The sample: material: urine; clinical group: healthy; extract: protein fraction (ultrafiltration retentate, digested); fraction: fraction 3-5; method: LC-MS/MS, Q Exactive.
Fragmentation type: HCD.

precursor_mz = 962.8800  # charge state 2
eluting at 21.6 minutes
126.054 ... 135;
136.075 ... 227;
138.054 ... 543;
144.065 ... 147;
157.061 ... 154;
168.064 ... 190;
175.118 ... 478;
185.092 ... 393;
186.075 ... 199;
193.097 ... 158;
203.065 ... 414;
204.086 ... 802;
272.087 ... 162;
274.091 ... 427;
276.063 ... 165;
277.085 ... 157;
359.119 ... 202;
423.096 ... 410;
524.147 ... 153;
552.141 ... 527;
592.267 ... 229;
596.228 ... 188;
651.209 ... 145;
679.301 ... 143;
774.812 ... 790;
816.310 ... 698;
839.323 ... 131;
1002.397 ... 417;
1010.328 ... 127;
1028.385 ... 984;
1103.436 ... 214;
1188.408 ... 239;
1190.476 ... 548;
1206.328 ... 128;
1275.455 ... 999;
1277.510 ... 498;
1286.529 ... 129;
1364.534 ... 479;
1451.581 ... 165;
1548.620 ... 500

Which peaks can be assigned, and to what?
{"175.118": "y1 +R", "679.301": "y5", "839.323": "y6 +C[+57.0215]", "1002.397": "y7 +Y", "1103.436": "y8 +T", "1190.476": "y9 +S", "1277.510": "y10 +S", "1364.534": "y11 +S", "1451.581": "y12 +S", "1548.620": "y13 +P", "774.812": "y13^2", "203.065": "b2 +SD", "272.087": "b3-18", "359.119": "b4-18", "136.075": "imm Y"}

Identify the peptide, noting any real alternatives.
SDSSPSSSSTYC[+57.0215]NQMMR (prob. 99%)
Probable second peptide in the scan: C[+57.0215]DM[+15.9949]EVSC[+57.0215]PDGYTC[+57.0215]C[+57.0215]R (2+, m/z 963.33): b2 276.063, b3 423.096, b4 552.141, y4 596.228, b5 651.209, y6 816.310, y8 1028.385, y10 1275.455